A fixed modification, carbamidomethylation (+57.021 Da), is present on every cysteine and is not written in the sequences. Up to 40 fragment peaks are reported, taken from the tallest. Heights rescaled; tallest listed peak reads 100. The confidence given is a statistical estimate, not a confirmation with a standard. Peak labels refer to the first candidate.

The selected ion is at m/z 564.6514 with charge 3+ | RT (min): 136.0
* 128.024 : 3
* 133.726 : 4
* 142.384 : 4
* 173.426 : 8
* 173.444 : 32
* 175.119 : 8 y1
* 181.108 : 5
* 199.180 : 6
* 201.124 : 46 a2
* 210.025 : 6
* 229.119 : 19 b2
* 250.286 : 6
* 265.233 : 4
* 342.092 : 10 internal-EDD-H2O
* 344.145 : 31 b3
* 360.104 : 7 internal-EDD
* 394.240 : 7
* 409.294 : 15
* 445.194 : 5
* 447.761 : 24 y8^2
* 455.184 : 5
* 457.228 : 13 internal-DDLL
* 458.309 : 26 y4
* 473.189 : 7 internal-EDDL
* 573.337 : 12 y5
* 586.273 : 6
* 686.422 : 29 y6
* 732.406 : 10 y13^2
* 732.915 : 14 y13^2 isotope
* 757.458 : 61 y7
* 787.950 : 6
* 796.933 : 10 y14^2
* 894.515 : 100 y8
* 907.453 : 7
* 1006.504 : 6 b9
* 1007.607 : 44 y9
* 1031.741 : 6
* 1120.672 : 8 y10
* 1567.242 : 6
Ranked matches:
  VEDDLLIHALDLAVR - 99%
Calculated mass: 1690.9254 Da; Matched intensity: 77%; Backbone bonds with an ion: 11 of 14; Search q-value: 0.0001; From protein: Sperm-associated antigen 17 (Spag17, Q5S003); Residues: 43-57; Taxon: Mus musculus; Residues whose order the peaks leave open: D4-L5, L12-V14

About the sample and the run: The specimen is from Mus musculus. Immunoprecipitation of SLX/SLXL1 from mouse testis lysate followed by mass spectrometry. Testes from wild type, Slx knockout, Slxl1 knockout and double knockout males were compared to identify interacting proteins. The sample: material: testis lysate; treatment: SLX/SLXL1 antibody immunoprecipitation. Protease used: trypsin. Fragmentation by HCD.